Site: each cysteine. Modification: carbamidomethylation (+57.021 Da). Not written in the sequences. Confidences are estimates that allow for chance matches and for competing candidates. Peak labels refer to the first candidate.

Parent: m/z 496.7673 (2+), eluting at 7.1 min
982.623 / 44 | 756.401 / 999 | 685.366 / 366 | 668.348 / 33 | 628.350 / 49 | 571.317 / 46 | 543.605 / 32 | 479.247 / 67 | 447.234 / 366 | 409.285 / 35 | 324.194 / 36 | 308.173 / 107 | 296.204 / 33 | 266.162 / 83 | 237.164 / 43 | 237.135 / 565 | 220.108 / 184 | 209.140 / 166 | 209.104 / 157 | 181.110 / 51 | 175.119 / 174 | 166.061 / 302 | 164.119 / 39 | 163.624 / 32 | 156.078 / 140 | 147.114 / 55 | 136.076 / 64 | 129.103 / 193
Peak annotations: {"y8": 756.40, "b2": 237.14, "y9++": 447.23, "y7": 685.37, "y1": 175.12, "a2": 209.14, "int(HA)": 209.10, "b3": 308.17, "int(HA-CO)": 181.11, "y6": 628.35, "y5": 571.32}
Candidate sequences:
#1 VHAGGPGLER | 0.99
PTMs: none
Monoisotopic mass: 991.5199 Da
Error: +0.1 ppm
Matched intensity: 68%
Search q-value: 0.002

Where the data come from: Protease: trypsin. Instrument of acquisition: Q Exactive HF.